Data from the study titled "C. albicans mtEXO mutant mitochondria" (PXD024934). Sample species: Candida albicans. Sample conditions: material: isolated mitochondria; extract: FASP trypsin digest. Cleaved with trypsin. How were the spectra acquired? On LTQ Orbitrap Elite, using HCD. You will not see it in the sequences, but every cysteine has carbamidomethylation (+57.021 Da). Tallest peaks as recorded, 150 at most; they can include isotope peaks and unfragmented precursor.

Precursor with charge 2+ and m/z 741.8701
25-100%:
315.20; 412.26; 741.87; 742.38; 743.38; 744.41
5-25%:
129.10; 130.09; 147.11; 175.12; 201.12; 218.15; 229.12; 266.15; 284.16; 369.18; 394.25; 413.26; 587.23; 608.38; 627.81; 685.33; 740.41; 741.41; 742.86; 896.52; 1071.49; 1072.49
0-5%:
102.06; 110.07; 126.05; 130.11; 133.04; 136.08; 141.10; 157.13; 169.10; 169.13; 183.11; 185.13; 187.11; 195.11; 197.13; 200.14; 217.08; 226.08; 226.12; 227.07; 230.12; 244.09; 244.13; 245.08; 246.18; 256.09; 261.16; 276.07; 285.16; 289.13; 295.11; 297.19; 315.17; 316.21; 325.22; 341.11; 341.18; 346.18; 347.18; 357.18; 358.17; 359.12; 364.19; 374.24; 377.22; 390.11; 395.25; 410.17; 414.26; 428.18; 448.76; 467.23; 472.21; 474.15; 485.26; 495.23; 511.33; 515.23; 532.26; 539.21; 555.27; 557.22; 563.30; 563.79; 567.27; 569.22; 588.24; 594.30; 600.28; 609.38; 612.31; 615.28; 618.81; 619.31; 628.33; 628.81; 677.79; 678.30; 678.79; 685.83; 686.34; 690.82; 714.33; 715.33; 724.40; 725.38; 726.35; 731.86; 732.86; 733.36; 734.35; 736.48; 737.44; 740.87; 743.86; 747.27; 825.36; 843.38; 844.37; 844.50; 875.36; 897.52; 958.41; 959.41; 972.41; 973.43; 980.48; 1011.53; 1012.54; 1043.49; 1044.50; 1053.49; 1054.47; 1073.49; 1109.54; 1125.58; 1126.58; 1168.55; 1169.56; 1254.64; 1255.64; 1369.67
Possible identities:
* LDENDCKPVPPAK 99%
PTMs: only the fixed ones; Mass error: +4.9 ppm; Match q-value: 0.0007; Protein: Succinate dehydrogenase [ubiquinone] flavoprotein subunit, mitochondrial (SDH12, Q5A1E8); Termini: one end was not made by the enzyme; Stretches of unproven order: none
Matched peaks: y4 412.26, p++ 741.87, y3 315.20, y4 isotope 413.26, y1-H2O 129.10, y1 147.11, b2 229.12, y6 608.38, b9 1071.49, a2 201.12, y1-NH3 130.09, y4-H2O 394.25, y12++ 685.33, b5 587.23, b9 isotope 1072.49, y2 218.15, y8 896.52, y11++ 627.81, internal PPA 266.15, internal DE 245.08, y12++ isotope 685.83, y9 1011.53, y6 isotope 609.38, internal CK 289.13, y11-H2O++ 618.81, y11-H2O++ isotope 619.31, y3 isotope 316.21, y10++ 563.30, y7 736.48, b3 358.17, y4 2nd isotope 414.26, internal EN 244.09, internal DEN 359.12, y9 isotope 1012.54, internal PP 195.11, b8 972.41, a9 1043.49, y10 1125.58, imm E 102.06, b9 2nd isotope 1073.49, b9-NH3 1054.47, y10 isotope 1126.58, internal DEND 474.15, y3-H2O 297.19, b7 875.36, y8 isotope 897.52, internal PV-CO 169.13, internal PA 169.10, y11 1254.64, b5 isotope 588.24, internal PV 197.13, p-H2O++ 732.86, internal DEN-H2O 341.11, p-H2O++ isotope 733.36, y11 isotope 1255.64, imm C(cam) 133.04, internal EN-H2O 226.08, internal KPV 325.22, y4-H2O isotope 395.25, b6 747.27, internal CKPV 485.26, internal DE-CO 217.08, b10 1168.55, b5-H2O 569.22, internal NDC 390.11, b2 isotope 230.12, internal DC 276.07, b9-H2O 1053.49, y2-H2O 200.14, y10++ isotope 563.79, y8++ 448.76, internal PA-CO 141.10, y5 511.33, a9 isotope 1044.50, y12 1369.67, internal DE-H2O 227.07, b4 472.21, b10 isotope 1169.56, y1-H2O isotope 130.11